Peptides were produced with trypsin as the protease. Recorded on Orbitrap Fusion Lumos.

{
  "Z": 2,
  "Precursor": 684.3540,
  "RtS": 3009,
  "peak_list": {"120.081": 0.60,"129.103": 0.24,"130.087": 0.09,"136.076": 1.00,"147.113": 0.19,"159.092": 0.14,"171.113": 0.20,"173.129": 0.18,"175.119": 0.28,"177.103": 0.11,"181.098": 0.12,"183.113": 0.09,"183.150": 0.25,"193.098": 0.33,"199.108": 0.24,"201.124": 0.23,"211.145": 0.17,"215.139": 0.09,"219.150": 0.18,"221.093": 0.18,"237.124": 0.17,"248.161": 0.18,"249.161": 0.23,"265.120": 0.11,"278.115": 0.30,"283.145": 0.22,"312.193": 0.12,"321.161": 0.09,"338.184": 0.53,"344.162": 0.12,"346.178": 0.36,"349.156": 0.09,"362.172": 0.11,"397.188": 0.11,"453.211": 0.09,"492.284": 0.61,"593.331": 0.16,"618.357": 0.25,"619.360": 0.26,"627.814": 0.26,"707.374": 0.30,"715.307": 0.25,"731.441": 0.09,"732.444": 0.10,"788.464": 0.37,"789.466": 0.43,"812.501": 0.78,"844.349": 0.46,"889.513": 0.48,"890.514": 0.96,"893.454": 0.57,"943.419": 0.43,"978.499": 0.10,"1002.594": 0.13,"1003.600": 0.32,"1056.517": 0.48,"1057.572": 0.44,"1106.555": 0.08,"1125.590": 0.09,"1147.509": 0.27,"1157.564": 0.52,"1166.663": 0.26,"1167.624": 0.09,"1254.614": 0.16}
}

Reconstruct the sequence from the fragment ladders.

From precursor m/z 684.3540 and charge 2+, the neutral mass comes to 1366.693 Da.

The y ions, taken from the C-terminus, build up from water plus a proton (19.018):
y1 147.113: +128.095 = K
y2 248.161: +101.048 = T
y4 492.284: +244.123 = a gap that fits F + P, or L/I + M (order open)
y5 593.331: +101.047 = T
y6 707.374: +114.043 = N
y7 893.454: +186.080 = W
y8 1056.517: +163.063 = Y
y9 1157.564: +101.047 = T
y10 1254.614: +97.050 = P
End of the y ladder to MH+: 113.09 = L/I

Here is the b series, read from the N-terminus and starting from a proton (1.007):
b2 211.145: +210.138 = a gap that fits L/I + P (order open)
b3 312.193: +101.048 = T

Reading, N- to C-terminus: LPTYWNT[244.123 Da]TK (unresolved stretches are given as masses). L stands for leucine or isoleucine, which have the same mass.

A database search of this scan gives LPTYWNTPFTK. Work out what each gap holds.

- PF: calculated 244.121, observed 244.123
Total: 1366.692 Da calculated, 1366.693 Da from the precursor.

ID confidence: 99%
Assigned peaks: 120.08 (imm. F) | 129.10 (y1-H2O) | 130.09 (y1-NH3) | 136.08 (imm. Y) | 147.11 (y1) | 159.09 (imm. W) | 183.15 (a2) | 211.15 (b2) | 248.16 (y2) | 312.19 (b3) | 344.16 (internal-PTY-H2O) | 346.18 (internal-TPF) | 362.17 (internal-PTY) | 492.28 (y4) | 593.33 (y5) | 627.81 (y10++) | 707.37 (y6) | 893.45 (y7) | 1056.52 (y8) | 1157.56 (y9) | 1254.61 (y10)